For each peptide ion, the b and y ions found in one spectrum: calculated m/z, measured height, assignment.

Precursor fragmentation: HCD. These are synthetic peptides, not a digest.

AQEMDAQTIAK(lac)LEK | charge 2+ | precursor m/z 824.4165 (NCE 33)
```text
147.113, 567 "y1"
200.103, 1000 "b2"
276.155, 134 "y2"
329.146, 712 "b3"
389.239, 306 "y3"
575.213, 114 "b5"
589.356, 253 "y4"
660.393, 375 "y5"
773.477, 153 "y6"
874.524, 288 "y7"
1002.583, 104 "y8"
1073.620, 98 "y9"
1188.647, 173 "y10"
1259.594, 178 "b11"
1319.688, 77 "y11"
1448.730, 79 "y12"
```

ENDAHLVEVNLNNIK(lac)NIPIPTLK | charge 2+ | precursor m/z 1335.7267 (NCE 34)
```text
147.113, 45 "y1"
260.197, 190 "y2"
458.297, 1000 "y4"
567.216, 380 "b5"
571.381, 56 "y5"
668.434, 555 "y6"
680.300, 421 "b6"
779.368, 308 "b7"
895.561, 97 "y8"
908.411, 191 "b8"
1007.479, 145 "b9"
1121.522, 95 "b10"
1348.649, 58 "b12"
1462.692, 68 "b13"
```

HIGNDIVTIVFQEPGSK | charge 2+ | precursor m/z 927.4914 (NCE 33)
```text
147.113, 74 "y1"
234.145, 100 "y2"
251.150, 426 "b2"
291.166, 77 "y3"
308.172, 24 "b3"
388.219, 1000 "y4"
422.215, 38 "b4"
425.725, 23 "b8 2+"
517.262, 113 "y5"
537.242, 193 "b5"
645.320, 61 "y6"
650.326, 143 "b6"
749.394, 151 "b7"
792.389, 193 "y7"
850.442, 103 "b8"
891.457, 142 "y8"
963.526, 191 "b9"
1004.541, 57 "y9"
1062.594, 198 "b10"
1105.589, 133 "y10"
1204.657, 92 "y11"
1209.663, 54 "b11"
1317.741, 30 "y12"
1337.721, 54 "b12"
1466.764, 107 "b13"
1603.833, 169 "y15"
1716.917, 25 "y16"
```

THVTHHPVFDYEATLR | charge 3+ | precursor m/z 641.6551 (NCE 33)
```text
175.119, 336 "y1"
239.114, 1000 "b2"
338.182, 246 "b3"
605.809, 573 "y10 2+"
674.338, 194 "y11 2+"
842.926, 333 "y14 2+"
1210.610, 770 "y10"
```

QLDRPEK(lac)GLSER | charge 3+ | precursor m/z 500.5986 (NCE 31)
```text
175.119, 1000 "y1"
242.150, 92 "b2"
304.162, 68 "y2"
391.194, 429 "y3"
494.259, 288 "y8 2+"
504.278, 206 "y4"
513.278, 3 "b4"
555.301, 20 "b9 2+"
561.299, 596 "y5"
572.309, 87 "y9 2+"
610.331, 89 "b5"
629.823, 390 "y10 2+"
663.338, 19 "b11 2+"
686.365, 131 "y11 2+"
739.373, 476 "b6"
761.415, 120 "y6"
890.458, 40 "y7"
987.511, 21 "y8"
```

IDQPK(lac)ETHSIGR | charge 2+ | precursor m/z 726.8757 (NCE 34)
```text
175.119, 186 "y1"
229.118, 128 "b2"
232.140, 111 "y2"
345.224, 35 "y3"
357.177, 110 "b3"
392.198, 25 "b6 2+"
432.257, 169 "y4"
500.265, 103 "y8 2+"
548.791, 661 "y9 2+"
569.315, 128 "y5"
612.820, 32 "y10 2+"
670.363, 205 "y6"
799.406, 254 "y7"
999.522, 173 "y8"
1096.575, 1000 "y9"
1224.633, 34 "y10"
1339.660, 45 "y11"
```

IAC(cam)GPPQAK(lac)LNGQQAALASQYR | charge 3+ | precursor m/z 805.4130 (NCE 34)
```text
175.119, 559 "y1"
185.128, 204 "b2"
338.182, 197 "y2"
345.159, 46 "b3"
402.181, 180 "b4"
466.241, 142 "y3"
504.267, 226 "y9 2+"
553.273, 626 "y4"
624.310, 929 "y5"
737.394, 711 "y6"
808.431, 1000 "y7"
810.429, 221 "y14 2+"
879.468, 882 "y8"
1007.527, 751 "y9"
1039.028, 73 "b20 2+"
1135.585, 66 "y10"
1192.607, 210 "y11"
1306.650, 204 "y12"
1419.734, 99 "y13"
```

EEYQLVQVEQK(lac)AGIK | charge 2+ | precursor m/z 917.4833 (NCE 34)
```text
147.113, 921 "y1"
259.092, 490 "b2"
388.255, 301 "y4"
845.473, 573 "y7"
944.541, 634 "y8"
1072.600, 918 "y9"
1171.668, 1000 "y10"
```

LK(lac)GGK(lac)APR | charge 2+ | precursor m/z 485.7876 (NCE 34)
```text
175.119, 39 "y1"
272.172, 51 "y2"
314.207, 84 "b2"
329.188, 7 "y6 2+"
343.209, 37 "y3"
371.229, 13 "b3"
429.246, 147 "y7 2+"
543.325, 17 "y4"
600.346, 78 "y5"
657.368, 1000 "y6"
857.484, 173 "y7"
```

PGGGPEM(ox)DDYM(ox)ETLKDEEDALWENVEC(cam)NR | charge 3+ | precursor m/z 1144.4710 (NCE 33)
```text
155.081, 410 "b2"
175.119, 227 "y1"
212.103, 1000 "b3"
269.124, 813 "b4"
```

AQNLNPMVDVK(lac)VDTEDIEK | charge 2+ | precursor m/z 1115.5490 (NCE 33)
```text
147.113, 119 "y1"
200.103, 1000 "b2"
276.155, 112 "y2"
314.146, 951 "b3"
389.239, 153 "y3"
427.230, 328 "b4"
504.266, 160 "y4"
541.273, 165 "b5"
633.309, 74 "y5"
734.357, 385 "y6"
849.384, 528 "y7"
948.452, 356 "y8"
1148.568, 386 "y9"
1247.637, 255 "y10"
1362.663, 533 "y11"
1461.732, 255 "y12"
1592.772, 81 "y13"
1689.825, 695 "y14"
1803.868, 152 "y15"
```

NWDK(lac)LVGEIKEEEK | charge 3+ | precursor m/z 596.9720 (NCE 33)
```text
147.113, 282 "y1"
276.155, 238 "y2"
301.130, 211 "b2"
331.671, 52 "y5 2+"
388.213, 79 "y6 2+"
405.198, 65 "y3"
416.156, 78 "b3"
481.245, 278 "y8 2+"
530.780, 222 "y9 2+"
534.241, 221 "y4"
587.322, 241 "y10 2+"
616.273, 61 "b4"
662.336, 337 "y5"
687.380, 255 "y11 2+"
729.357, 71 "b5"
744.893, 368 "y12 2+"
775.420, 240 "y6"
904.462, 86 "y7"
961.484, 1000 "y8"
1060.552, 622 "y9"
1173.636, 356 "y10"
```

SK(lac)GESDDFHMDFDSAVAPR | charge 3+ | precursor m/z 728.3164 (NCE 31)
```text
173.092, 110 "b3 2+"
175.119, 515 "y1"
257.161, 97 "y5 2+"
272.172, 280 "y2"
281.129, 41 "b5 2+"
288.155, 776 "b2"
345.177, 247 "b3"
442.277, 13 "y4"
474.219, 55 "b4"
489.238, 17 "y9 2+"
513.314, 33 "y5"
538.220, 117 "b9 2+"
600.346, 565 "y6"
623.288, 72 "y11 2+"
696.822, 287 "y12 2+"
715.373, 218 "y7"
791.305, 18 "b7"
811.849, 71 "y14 2+"
855.365, 263 "y15 2+"
948.397, 1000 "y17 2+"
977.469, 358 "y9"
1108.509, 562 "y10"
1245.568, 89 "y11"
1392.636, 19 "y12"
```